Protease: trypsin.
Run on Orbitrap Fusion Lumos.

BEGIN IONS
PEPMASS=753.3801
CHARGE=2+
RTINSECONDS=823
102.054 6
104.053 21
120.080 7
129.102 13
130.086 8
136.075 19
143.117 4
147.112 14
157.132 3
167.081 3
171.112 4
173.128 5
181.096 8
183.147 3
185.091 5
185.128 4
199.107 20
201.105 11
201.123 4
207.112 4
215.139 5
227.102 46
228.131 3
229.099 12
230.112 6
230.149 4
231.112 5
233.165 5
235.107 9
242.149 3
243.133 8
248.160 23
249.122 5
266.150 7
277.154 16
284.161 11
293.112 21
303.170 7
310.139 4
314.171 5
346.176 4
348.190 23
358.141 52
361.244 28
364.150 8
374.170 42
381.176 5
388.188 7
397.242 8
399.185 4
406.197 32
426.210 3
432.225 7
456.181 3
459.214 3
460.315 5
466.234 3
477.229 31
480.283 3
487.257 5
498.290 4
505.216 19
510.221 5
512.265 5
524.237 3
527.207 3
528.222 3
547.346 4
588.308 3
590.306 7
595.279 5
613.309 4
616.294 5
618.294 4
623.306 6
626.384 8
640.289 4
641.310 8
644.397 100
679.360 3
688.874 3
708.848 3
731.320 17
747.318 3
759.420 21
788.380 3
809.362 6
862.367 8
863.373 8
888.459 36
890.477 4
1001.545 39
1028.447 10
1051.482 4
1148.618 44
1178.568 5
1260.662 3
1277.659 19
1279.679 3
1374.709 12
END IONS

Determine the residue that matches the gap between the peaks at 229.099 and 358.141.
The gap equals 129.042 and corresponds to glutamate (E), which has a residue mass of 129.043.

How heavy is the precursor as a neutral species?
Neutral mass: 1504.746 Da; formula: (m/z − 1.00728) × 2.

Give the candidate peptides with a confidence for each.
MPEFLEDPSVLTK (confidence 0.99)

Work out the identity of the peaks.
102.054	imm E
104.053	imm M
120.080	imm F
129.102	y1-H2O
130.086	y1-NH3
147.112	y1
167.081	internal PS-H2O
185.091	internal PS
199.107	internal PE-CO
201.105	a2
215.139	internal LT
227.102	internal PE
229.099	b2
230.149	y2-H2O
243.133	internal LE
248.160	y2
266.150	internal PSV-H2O
284.161	internal PSV
358.141	b3
361.244	y3
374.170	internal PEF
397.242	internal PSVL
399.185	internal DPSV
460.315	y4
487.257	internal PEFL
498.290	internal PSVLT
505.216	b4
547.346	y5
616.294	internal PEFLE
618.294	b5
626.384	y6-H2O
644.397	y6
731.320	internal PEFLED
759.420	y7
862.367	b7
863.373	b7 13C
888.459	y8
1001.545	y9
1028.447	b9-H2O
1148.618	y10
1277.659	y11
1374.709	y12

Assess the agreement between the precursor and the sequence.
By calculation the m/z is 753.3814, which means an error of -1.8 ppm.